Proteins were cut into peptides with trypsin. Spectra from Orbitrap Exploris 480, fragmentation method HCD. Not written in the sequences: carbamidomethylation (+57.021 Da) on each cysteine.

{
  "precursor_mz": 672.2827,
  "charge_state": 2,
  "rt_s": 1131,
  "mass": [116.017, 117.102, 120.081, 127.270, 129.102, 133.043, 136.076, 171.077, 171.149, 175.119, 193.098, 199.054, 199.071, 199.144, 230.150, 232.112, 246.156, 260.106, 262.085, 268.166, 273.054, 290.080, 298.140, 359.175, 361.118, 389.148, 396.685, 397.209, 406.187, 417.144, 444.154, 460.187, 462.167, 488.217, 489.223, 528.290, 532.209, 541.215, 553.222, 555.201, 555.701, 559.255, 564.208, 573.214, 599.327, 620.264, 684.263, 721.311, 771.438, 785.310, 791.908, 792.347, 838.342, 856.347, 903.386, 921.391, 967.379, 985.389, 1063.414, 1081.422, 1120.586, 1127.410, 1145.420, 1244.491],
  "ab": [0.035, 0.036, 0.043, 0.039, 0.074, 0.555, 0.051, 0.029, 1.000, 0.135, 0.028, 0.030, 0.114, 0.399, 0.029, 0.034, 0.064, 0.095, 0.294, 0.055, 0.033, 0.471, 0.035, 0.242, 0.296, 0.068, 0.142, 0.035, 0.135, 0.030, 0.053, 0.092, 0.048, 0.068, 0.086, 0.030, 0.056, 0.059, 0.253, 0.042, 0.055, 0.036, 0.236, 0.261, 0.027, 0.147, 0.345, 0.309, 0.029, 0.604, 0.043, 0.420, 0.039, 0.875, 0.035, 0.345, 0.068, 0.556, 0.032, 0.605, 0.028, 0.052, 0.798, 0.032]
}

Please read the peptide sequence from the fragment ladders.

The precursor ion at m/z 672.2827 carries charge 2+, so its neutral mass is 1342.551 Da.

y fragments, read from the C-terminus, starting with one water and one proton (19.018):
y1 175.119: +156.101 = R
y2 246.156: +71.037 = A
y3 406.187: +160.031 = C(+57.02)
y4 553.222: +147.035 = M(+15.99)
y5 684.263: +131.041 = M
y6 785.310: +101.047 = T
y7 856.347: +71.037 = A
y8 985.389: +129.042 = E
y9 1145.420: +160.031 = C(+57.02)
y10 1244.491: +99.071 = V
From the final y ion to the full peptide (MH+): 99.07 = V

b ladder, starting at 1.007 for a proton, read from the N-terminus:
b2 199.144: +198.137 = a mass that would fit V + V
b3 359.175: +160.031 = C(+57.02)
b4 488.217: +129.042 = E
b5 559.255: +71.038 = A

The spectrum is assigned to VVCEATMM(ox)CAR, calculated mass 1342.550 Da.

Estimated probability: 98%
Peak assignments: {"Imm-C(cam)": 133.043, "a2": 171.149, "y1": 175.119, "b2": 199.144, "internal VC-CO": 232.112, "y2": 246.156, "internal VC": 260.106, "internal CE-CO": 262.085, "internal CE": 290.080, "b3": 359.175, "internal CEA": 361.118, "internal VCE": 389.148, "y3": 406.187, "internal VCEA": 460.187, "internal CEAT": 462.167, "b4": 488.217, "y4-CH4SO": 489.223, "y9-CH4SO++": 541.215, "y4": 553.222, "b5": 559.255, "y9-H2O++": 564.208, "y9++": 573.214, "y5-CH4SO": 620.264, "y5": 684.263, "y6-CH4SO": 721.311, "y6": 785.310, "y7-CH4SO": 792.347, "y7-H2O": 838.342, "y7": 856.347, "y8-CH4SO": 921.391, "y8-H2O": 967.379, "y8": 985.389, "y9-CH4SO": 1081.422, "y9-H2O": 1127.410, "y9": 1145.420, "y10": 1244.491}